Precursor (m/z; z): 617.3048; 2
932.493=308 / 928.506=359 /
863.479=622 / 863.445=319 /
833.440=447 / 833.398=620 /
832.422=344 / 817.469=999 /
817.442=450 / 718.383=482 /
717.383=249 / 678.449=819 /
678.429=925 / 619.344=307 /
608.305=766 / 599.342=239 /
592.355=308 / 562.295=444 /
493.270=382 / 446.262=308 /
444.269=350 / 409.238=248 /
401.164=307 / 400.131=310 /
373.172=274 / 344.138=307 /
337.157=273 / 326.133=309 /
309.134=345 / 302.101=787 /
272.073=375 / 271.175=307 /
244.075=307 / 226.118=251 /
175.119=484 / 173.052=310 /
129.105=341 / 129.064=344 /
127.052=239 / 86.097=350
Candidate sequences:
- QC[Carbamidomethyl]QPQVQAFK - 0.90
PTMs: carbamidomethylation on C2 | Error: -1.7 ppm | Source protein: Cytochrome c oxidase assembly factor 4 homolog, mitochondrial (COA4, Q9NYJ1) | Neutral mass: 1232.595 Da | Order not fixed by the main ion series: Q1-Q3, P4-Q5, Q7-K10
Fragment assignments: 272.073 b2-NH3, 400.131 b3-NH3, 409.238 y7 2+, 493.270 y4, 592.355 y5, 608.305 precursor-H2O 2+, 817.469 y7, 928.506 y8-NH3

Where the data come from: The sample derives from Homo sapiens. Shotgun proteome profiling of a human induced pluripotent stem cell line using a long monolithic silica C18 column without prefractionation. Replicate injections were measured to build a protein database; no experimental comparison is designed. Sample conditions: material: induced pluripotent stem cells; strain: 32R1-P32. Cleaved with trypsin. Source instrument: TripleTOF 5600.